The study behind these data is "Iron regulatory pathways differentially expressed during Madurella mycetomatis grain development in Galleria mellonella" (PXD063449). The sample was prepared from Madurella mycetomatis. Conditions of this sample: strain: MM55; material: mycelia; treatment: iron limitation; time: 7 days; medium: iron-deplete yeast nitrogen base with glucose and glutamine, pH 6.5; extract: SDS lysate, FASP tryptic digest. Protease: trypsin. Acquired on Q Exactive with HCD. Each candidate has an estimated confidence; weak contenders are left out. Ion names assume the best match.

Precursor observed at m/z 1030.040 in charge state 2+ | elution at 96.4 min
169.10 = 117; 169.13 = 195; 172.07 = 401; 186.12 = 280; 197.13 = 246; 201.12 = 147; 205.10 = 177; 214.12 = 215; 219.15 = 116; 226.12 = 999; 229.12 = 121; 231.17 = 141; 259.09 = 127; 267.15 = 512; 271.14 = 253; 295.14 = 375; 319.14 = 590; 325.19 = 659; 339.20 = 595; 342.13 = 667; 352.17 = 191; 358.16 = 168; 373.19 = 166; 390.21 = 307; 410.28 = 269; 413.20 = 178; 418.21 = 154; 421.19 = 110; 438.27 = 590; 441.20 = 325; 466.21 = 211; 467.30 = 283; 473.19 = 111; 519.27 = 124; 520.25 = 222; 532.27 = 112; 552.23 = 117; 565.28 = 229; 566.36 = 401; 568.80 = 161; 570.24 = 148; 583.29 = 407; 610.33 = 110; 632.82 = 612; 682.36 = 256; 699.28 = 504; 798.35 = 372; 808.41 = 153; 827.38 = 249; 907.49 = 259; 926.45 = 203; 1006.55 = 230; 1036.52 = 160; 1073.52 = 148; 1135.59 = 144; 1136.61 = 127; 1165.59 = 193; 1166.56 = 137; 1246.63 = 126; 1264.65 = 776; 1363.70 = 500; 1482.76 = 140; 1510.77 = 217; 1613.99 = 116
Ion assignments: {"231.17": "y2 +VL", "197.13": "b2 +VP", "325.19": "b3 +Q", "438.27": "b4 +I", "566.36": "b5 +K", "907.49": "b8 +PED", "1006.55": "b9 +V", "1135.59": "b10 +E", "1264.65": "b11 +E", "632.82": "b11 2+", "1363.70": "b12 +V", "682.36": "b12 2+", "1510.77": "b13 +F", "532.27": "y5-NH3", "1036.52": "y9-NH3", "1246.63": "b11-H2O", "169.13": "a2", "410.28": "a4", "271.14": "int GNV", "319.14": "int FGN", "339.20": "int PQI", "342.13": "int PED", "352.17": "int FFG", "358.16": "int VEE", "418.21": "int FGNV", "441.20": "int PEDV", "466.21": "int FFGN", "467.30": "int PQIK", "473.19": "int EDVE", "570.24": "int PEDVE", "699.28": "int PEDVEE"}
Peptide call: VPQIKPEDVEEVFFGNVL - 0.99
PTMs: none
Elemental formula: C96H147N21O29
Theoretical neutral mass: 2058.0674 Da
Explained intensity: 57%
Backbone bonds with an ion: 11 of 17
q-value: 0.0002
From protein: acetyl-CoA C-acetyltransferase (MMYC01_206671, A0A175VQU5)